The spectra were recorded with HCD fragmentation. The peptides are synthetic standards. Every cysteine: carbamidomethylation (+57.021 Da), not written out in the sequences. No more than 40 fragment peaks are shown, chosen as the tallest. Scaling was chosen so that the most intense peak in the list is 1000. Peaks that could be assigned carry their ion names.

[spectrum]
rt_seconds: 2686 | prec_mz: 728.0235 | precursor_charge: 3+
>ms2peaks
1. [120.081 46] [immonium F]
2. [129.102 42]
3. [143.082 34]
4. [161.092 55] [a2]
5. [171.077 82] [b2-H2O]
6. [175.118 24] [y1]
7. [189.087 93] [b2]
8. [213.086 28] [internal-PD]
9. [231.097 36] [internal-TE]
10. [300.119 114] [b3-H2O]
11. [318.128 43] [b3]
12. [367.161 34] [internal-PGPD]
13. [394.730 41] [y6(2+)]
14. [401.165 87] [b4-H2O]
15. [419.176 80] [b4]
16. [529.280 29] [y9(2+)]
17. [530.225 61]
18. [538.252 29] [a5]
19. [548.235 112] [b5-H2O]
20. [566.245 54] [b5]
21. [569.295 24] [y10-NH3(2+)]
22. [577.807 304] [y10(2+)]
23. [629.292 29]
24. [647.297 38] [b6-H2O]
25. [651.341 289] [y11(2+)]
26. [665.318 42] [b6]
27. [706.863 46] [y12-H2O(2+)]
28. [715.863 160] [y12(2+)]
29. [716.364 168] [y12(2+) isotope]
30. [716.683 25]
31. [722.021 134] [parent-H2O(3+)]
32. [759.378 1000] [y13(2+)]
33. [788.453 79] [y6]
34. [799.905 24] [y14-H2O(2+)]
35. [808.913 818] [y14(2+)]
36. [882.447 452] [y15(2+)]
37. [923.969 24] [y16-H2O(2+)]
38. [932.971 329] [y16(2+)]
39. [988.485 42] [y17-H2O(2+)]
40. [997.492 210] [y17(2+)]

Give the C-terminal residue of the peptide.
Residue: arginine (R).

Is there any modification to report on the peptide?
No.

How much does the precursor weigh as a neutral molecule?
(m/z − 1.00728) × 3 = 2181.049 Da.

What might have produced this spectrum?
STETFVSEFPGPDTGIRWR (99%)

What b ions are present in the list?
b2, b3, b4, b5 and b6.